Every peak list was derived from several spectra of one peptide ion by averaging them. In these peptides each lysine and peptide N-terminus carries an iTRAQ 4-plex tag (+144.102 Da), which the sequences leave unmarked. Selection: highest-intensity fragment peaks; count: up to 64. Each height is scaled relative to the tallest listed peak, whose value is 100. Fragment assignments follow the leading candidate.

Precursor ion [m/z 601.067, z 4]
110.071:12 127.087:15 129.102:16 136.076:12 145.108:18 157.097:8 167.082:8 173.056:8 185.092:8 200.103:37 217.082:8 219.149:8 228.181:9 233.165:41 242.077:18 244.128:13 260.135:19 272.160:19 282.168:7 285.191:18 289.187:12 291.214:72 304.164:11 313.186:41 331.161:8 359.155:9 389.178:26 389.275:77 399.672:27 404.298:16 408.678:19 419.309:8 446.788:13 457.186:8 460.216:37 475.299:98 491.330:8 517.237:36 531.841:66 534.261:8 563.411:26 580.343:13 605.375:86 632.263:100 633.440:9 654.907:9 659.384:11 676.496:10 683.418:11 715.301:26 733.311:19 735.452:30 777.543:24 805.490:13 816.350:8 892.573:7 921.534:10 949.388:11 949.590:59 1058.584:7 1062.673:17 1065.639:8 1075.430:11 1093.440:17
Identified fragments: {"y1 +K": 291.214, "y2 +K": 563.411, "y3 +L": 676.496, "y4 +T": 777.543, "y4^2": 389.275, "y5 +D": 892.573, "y5^2": 446.788, "y6 +G": 949.590, "y6^2": 475.299, "y7 +I": 1062.673, "y7^2": 531.841, "y8^2 +F": 605.375, "y9^2 +V": 654.907, "y10^2 +G": 683.418, "b1 +D": 260.135, "b2 +E": 389.178, "b3 +A": 460.216, "b4 +G": 517.237, "b5 +D": 632.263, "b6 +T": 733.311, "b8 +TD": 949.388, "b10 +SG": 1093.440, "b6-H2O": 715.301, "b7-H2O": 816.350, "b10-H2O": 1075.430, "internal GV-CO": 129.102, "internal GV": 157.097, "internal GD": 173.056, "internal DT": 217.082, "internal SGV": 244.128, "internal GVF": 304.164, "internal DSGV": 359.155, "tag ion": 145.108}
ID: DEAGDTTDSGVFIGDTLKK (confidence 99%)
Modified residues: only the fixed ones
Chemical formula: C95[13C]9H169N24[15N]3O37
Calculated mass: 2400.2386 Da
Bonds covered: 17 of 18
Residues whose order the peaks leave open: T7-D8

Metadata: This sample is of Plasmodium falciparum origin. Ions fragmented via HCD.